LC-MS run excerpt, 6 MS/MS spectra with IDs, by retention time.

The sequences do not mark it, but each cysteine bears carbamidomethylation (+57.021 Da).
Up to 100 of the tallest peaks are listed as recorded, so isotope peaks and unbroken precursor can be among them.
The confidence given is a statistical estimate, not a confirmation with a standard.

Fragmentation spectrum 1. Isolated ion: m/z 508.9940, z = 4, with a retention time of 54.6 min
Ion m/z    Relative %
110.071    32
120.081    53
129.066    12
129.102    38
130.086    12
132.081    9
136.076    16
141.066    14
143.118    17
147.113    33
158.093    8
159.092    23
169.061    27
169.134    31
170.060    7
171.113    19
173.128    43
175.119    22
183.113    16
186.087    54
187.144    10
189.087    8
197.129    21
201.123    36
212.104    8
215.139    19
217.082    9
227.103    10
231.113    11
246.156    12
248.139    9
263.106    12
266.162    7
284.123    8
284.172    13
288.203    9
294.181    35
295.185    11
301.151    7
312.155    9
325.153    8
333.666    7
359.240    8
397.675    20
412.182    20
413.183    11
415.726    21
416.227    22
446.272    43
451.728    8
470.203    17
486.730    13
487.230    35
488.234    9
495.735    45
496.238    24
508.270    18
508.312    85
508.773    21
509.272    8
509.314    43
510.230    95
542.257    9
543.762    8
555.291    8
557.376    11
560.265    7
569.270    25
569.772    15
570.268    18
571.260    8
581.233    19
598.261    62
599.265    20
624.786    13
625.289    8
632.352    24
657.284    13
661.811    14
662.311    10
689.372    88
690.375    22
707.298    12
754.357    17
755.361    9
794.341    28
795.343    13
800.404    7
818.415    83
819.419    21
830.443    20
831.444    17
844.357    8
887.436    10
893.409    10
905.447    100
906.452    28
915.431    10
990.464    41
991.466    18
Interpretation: WPEGQIGQFPVHDEEHK
Assignment confidence: 0.99
Next best: -
Monoisotopic mass: 2031.9439 Da; Precursor mass error: +1.5 ppm
Annotated peaks:
* 147.113 = y1
* 284.172 = y2
* 542.257 = y4
* 657.284 = y5
* 794.341 = y6
* 397.675 = y6^2
* 893.409 = y7
* 990.464 = y8
* 495.735 = y8^2
* 569.270 = y9^2
* 661.811 = y11^2
* 470.203 = b4
* 598.261 = b5
* 129.102 = y1-H2O
* 130.086 = y1-NH3
* 266.162 = y2-H2O
* 486.730 = y8-H2O^2
* 560.265 = y9-H2O^2
* 624.786 = y10-NH3^2
* 915.431 = y16-NH3^2
* 581.233 = b5-NH3
* 570.268 = a5
* 284.123 = int(PEG)
* 412.182 = int(PEGQ)
* 707.298 = int(PVHDEE)
* 110.071 = imm(H)
* 120.081 = imm(F)
* 159.092 = imm(W)
* 413.183 = int(PEGQ) 13C
* 496.238 = y8^2 13C
* 569.772 = y9^2 13C
* 599.265 = b5 13C
* 625.289 = y10-NH3^2 13C
* 662.311 = y11^2 13C
* 795.343 = y6 13C
* 991.466 = y8 13C
Probable co-eluting peptide: LSEGWSLAR [z=2] - y1 175.119, b2 201.123, y2 246.156, y3 359.240, y4 446.272, y5 632.352, y6 689.372, y7 818.415, y8 905.447

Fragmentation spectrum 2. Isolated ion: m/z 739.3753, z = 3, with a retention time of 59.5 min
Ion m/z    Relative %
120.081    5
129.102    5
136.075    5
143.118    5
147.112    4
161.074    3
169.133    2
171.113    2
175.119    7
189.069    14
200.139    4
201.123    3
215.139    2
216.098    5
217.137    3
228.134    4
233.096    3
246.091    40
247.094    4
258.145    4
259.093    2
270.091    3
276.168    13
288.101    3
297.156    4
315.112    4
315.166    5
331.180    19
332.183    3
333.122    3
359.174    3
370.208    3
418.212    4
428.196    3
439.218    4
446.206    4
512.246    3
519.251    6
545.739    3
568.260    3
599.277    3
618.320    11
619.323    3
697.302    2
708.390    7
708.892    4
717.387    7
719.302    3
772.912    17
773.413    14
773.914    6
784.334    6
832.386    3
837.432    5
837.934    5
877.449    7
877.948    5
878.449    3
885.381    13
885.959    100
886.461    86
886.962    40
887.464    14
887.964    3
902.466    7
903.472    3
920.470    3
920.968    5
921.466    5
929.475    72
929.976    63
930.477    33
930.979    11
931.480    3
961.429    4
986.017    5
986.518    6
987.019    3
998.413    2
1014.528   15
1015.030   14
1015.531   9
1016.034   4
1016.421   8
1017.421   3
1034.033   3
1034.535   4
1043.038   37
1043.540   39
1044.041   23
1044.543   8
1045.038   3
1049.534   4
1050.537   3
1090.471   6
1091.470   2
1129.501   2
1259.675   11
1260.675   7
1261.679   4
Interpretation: MGGLSPEERPIFGQVVNETR
Assignment confidence: 0.99
Next best: -
Monoisotopic mass: 2215.1056 Da; Precursor mass error: -0.7 ppm
Annotated peaks:
* 175.119 = y1
* 276.168 = y2
* 519.251 = y4
* 618.320 = y5
* 717.387 = y6
* 902.466 = y8
* 1049.534 = y9
* 1259.675 = y11
* 708.390 = y12^2
* 772.912 = y13^2
* 837.432 = y14^2
* 885.959 = y15^2
* 929.475 = y16^2
* 986.017 = y17^2
* 1014.528 = y18^2
* 1043.038 = y19^2
* 189.069 = b2
* 246.091 = b3
* 359.174 = b4
* 446.206 = b5
* 877.449 = y15-NH3^2
* 920.470 = y16-H2O^2
* 920.968 = y16-NH3^2
* 1034.033 = y19-H2O^2
* 428.196 = b5-H2O
* 161.074 = a2
* 331.180 = a4
* 418.212 = a5
* 143.118 = int(GL-CO)
* 171.113 = int(GL)
* 200.139 = int(QV-CO)
* 201.123 = int(LS)
* 228.134 = int(QV)
* 258.145 = int(GLS)
* 259.093 = int(EE)
* 315.166 = int(GGLS)
* 512.246 = int(PEER)
* 120.081 = imm(F)
* 247.094 = b3 13C
* 332.183 = a4 13C
* 619.323 = y5 13C
* 708.892 = y12^2 13C
* 773.413 = y13^2 13C
* 773.914 = y13^2 13C2
* 837.934 = y14^2 13C
* 877.948 = y15-NH3^2 13C
* 878.449 = y15-NH3^2 13C2
* 886.461 = y15^2 13C
* 886.962 = y15^2 13C2
* 887.464 = y15^2 13C3
* 903.472 = y8 13C
* 921.466 = y16-NH3^2 13C
* 929.976 = y16^2 13C
* 930.477 = y16^2 13C2
* 930.979 = y16^2 13C3
* 986.518 = y17^2 13C
* 987.019 = y17^2 13C2
* 1015.030 = y18^2 13C
* 1015.531 = y18^2 13C2
* 1016.034 = y18^2 13C3
* 1034.535 = y19-H2O^2 13C
* 1043.540 = y19^2 13C
* 1044.041 = y19^2 13C2
* 1044.543 = y19^2 13C3
* 1050.537 = y9 13C
* 1260.675 = y11 13C
* 1261.679 = y11 13C2

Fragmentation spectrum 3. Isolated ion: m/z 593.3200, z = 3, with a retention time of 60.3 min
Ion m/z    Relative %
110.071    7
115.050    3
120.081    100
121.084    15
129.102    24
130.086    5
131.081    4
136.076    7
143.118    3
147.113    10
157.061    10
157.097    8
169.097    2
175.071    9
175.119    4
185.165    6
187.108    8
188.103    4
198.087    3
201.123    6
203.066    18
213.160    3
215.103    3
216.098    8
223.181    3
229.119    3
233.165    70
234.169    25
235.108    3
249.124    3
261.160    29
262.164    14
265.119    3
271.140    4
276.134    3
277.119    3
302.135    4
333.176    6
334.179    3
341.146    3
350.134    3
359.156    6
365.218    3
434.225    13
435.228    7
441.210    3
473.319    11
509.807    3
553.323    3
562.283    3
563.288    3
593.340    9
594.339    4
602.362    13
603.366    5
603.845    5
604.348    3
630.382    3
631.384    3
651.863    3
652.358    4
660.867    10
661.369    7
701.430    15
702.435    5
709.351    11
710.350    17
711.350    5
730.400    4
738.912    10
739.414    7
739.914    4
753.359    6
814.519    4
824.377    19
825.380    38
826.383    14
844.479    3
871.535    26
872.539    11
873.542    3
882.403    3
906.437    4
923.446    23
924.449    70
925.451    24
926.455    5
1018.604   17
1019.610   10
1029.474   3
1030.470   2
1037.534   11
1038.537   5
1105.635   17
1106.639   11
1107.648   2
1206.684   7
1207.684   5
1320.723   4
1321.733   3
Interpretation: SDVGVNTSFGLVEGLRK
Assignment confidence: 0.99
Next best: -
Monoisotopic mass: 1776.9370 Da; Precursor mass error: +0.7 ppm
Annotated peaks:
* 147.113 = y1
* 473.319 = y4
* 602.362 = y5
* 701.430 = y6
* 814.519 = y7
* 871.535 = y8
* 1018.604 = y9
* 509.807 = y9^2
* 1105.635 = y10
* 553.323 = y10^2
* 1206.684 = y11
* 603.845 = y11^2
* 1320.723 = y12
* 660.867 = y12^2
* 738.912 = y14^2
* 203.066 = b2
* 302.135 = b3
* 359.156 = b4
* 129.102 = y1-H2O
* 130.086 = y1-NH3
* 651.863 = y12-H2O^2
* 652.358 = y12-NH3^2
* 730.400 = y14-NH3^2
* 341.146 = b4-H2O
* 175.071 = a2
* 271.140 = int(GVN)
* 120.081 = imm(F)
* 121.084 = imm(F) 13C
* 603.366 = y5 13C
* 604.348 = y11^2 13C
* 661.369 = y12^2 13C
* 702.435 = y6 13C
* 739.414 = y14^2 13C
* 739.914 = y14^2 13C2
* 872.539 = y8 13C
* 873.542 = y8 13C2
* 1019.610 = y9 13C
* 1106.639 = y10 13C
* 1107.648 = y10 13C2
* 1207.684 = y11 13C
* 1321.733 = y12 13C

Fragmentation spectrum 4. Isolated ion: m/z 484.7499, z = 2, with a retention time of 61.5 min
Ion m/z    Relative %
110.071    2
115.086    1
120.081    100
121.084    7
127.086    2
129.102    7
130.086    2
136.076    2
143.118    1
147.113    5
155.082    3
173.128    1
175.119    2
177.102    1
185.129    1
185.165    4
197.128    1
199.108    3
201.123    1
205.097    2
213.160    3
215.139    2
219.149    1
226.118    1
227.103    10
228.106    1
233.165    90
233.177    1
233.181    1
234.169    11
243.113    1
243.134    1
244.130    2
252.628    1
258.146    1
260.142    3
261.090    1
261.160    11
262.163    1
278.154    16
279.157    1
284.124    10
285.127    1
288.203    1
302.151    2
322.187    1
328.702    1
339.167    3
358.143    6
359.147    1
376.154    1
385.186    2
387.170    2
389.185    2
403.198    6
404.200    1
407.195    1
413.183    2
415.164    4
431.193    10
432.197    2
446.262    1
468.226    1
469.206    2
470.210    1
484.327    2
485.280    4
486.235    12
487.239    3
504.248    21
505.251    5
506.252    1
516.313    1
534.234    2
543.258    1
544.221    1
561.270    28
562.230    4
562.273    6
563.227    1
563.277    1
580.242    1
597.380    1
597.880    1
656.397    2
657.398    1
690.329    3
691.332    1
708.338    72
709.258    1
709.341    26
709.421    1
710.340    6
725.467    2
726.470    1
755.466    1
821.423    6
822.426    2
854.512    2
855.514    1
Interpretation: FIFGPEMK
Assignment confidence: 0.99
Next best: -
Monoisotopic mass: 967.4837 Da; Precursor mass error: +1.6 ppm
Annotated peaks:
* 147.113 = y1
* 278.154 = y2
* 407.195 = y3
* 504.248 = y4
* 252.628 = y4^2
* 561.270 = y5
* 708.338 = y6
* 821.423 = y7
* 261.160 = b2
* 129.102 = y1-H2O
* 130.086 = y1-NH3
* 260.142 = y2-H2O
* 389.185 = y3-H2O
* 486.235 = y4-H2O
* 543.258 = y5-H2O
* 690.329 = y6-H2O
* 233.165 = a2
* 127.086 = int(GP-CO)
* 155.082 = int(GP)
* 177.102 = int(FG-CO)
* 199.108 = int(PE-CO)
* 205.097 = int(FG)
* 227.103 = int(PE)
* 261.090 = int(EM)
* 284.124 = int(GPE)
* 302.151 = int(FGP)
* 358.143 = int(PEM)
* 415.164 = int(GPEM)
* 431.193 = int(FGPE)
* 120.081 = imm(F)
* 121.084 = imm(F) 13C
* 228.106 = int(PE) 13C
* 234.169 = a2 13C
* 262.163 = b2 13C
* 279.157 = y2 13C
* 285.127 = int(GPE) 13C
* 359.147 = int(PEM) 13C
* 432.197 = int(FGPE) 13C
* 487.239 = y4-H2O 13C
* 505.251 = y4 13C
* 506.252 = y4 13C2
* 562.273 = y5 13C
* 563.277 = y5 13C2
* 691.332 = y6-H2O 13C
* 709.341 = y6 13C
* 710.340 = y6 13C2
* 822.426 = y7 13C

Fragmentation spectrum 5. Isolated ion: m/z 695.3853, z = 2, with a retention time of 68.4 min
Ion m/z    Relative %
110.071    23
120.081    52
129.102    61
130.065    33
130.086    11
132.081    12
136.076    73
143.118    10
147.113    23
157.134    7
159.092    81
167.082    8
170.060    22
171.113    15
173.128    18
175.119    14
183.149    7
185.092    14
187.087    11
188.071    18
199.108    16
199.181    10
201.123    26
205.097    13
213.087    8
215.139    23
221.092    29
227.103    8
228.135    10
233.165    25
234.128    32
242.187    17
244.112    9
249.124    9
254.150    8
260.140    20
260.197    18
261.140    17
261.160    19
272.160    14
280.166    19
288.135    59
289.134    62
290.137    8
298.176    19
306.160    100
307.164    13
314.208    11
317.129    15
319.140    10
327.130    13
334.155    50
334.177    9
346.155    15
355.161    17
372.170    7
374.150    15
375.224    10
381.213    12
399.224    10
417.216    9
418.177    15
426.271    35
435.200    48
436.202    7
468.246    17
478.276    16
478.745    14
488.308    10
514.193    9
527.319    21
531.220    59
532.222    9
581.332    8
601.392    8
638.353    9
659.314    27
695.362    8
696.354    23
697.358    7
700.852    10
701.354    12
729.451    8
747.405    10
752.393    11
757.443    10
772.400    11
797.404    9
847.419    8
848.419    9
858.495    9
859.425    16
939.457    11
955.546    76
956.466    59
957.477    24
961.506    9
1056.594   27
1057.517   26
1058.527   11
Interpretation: YGITPEQLIDLK
Assignment confidence: 0.99
Next best: -
Monoisotopic mass: 1388.7551 Da; Precursor mass error: +0.7 ppm
Annotated peaks:
* 147.113 = y1
* 260.197 = y2
* 375.224 = y3
* 488.308 = y4
* 601.392 = y5
* 729.451 = y6
* 858.495 = y7
* 955.546 = y8
* 478.276 = y8^2
* 1056.594 = y9
* 221.092 = b2
* 334.177 = b3
* 129.102 = y1-H2O
* 130.086 = y1-NH3
* 242.187 = y2-H2O
* 417.216 = b4-H2O
* 136.076 = imm(Y)

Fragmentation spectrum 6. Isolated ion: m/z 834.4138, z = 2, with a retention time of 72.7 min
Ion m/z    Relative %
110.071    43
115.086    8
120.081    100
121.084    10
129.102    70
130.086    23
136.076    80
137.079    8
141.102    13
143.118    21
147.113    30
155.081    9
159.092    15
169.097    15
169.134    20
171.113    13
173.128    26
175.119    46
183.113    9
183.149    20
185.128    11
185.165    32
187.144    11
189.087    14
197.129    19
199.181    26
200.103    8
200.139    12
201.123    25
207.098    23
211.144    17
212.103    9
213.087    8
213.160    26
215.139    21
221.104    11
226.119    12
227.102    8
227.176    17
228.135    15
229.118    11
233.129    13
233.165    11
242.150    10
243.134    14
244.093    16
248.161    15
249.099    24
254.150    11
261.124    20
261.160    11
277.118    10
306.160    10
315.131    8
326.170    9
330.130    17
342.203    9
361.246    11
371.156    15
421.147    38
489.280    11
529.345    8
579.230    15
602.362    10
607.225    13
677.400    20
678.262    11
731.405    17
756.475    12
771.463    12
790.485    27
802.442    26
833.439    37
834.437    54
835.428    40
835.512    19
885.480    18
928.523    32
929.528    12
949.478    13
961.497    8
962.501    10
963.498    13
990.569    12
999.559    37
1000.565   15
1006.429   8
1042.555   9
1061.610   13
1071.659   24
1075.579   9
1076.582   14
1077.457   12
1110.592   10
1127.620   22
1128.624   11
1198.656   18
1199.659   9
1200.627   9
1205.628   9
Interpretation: [-17.0265]-QHGDWATNLAMVLTK
Assignment confidence: 0.99
Next best: -
Monoisotopic mass: 1666.8137 Da; Precursor mass error: -0.4 ppm
Annotated peaks:
* 147.113 = y1
* 248.161 = y2
* 361.246 = y3
* 990.569 = y9
* 1061.610 = y10
* 249.099 = b2
* 421.147 = b4
* 607.225 = b5
* 678.262 = b6
* 1006.429 = b9
* 129.102 = y1-H2O
* 130.086 = y1-NH3
* 221.104 = a2
* 579.230 = a5
* 110.071 = imm(H)
* 159.092 = imm(W)

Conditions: Proteins were cut into peptides with trypsin. Recorded with HCD fragmentation (instrument: Orbitrap Exploris 480).